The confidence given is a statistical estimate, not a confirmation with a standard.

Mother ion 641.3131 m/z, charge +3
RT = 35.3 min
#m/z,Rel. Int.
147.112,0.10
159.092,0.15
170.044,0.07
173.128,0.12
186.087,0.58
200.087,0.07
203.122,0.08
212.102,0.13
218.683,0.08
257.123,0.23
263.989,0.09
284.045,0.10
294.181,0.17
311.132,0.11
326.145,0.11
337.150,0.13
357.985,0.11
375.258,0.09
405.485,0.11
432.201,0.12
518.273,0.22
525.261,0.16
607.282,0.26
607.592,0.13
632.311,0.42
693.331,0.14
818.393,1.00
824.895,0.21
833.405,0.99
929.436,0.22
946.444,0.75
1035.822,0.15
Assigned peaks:
159.092 immonium W
186.087 b2
212.102 internal-PN
257.123 b3
326.145 internal-PNN
337.150 b4-NH3
518.273 y4
607.282 internal-PPSPNN
632.311 y5
818.393 y6
824.895 y14-NH3^2+
833.405 y14^2+
929.436 y7-NH3
946.444 y7
Interpretation: ANAPPSPNNIQWNQSQR
How sure: fairly high
Modified residues: none; Chemical formula: C81H124N28O27; Precursor error: -0.8 ppm; Neutral mass: 1920.917 Da; Order taken from the database: A1-N2, P4-I10, Q14-R17

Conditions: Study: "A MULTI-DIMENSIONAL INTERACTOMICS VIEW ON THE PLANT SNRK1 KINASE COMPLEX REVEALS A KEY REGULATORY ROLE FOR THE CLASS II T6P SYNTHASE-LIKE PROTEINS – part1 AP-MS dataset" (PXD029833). The sample analysed here came from Arabidopsis thaliana. enzyme=trypsin.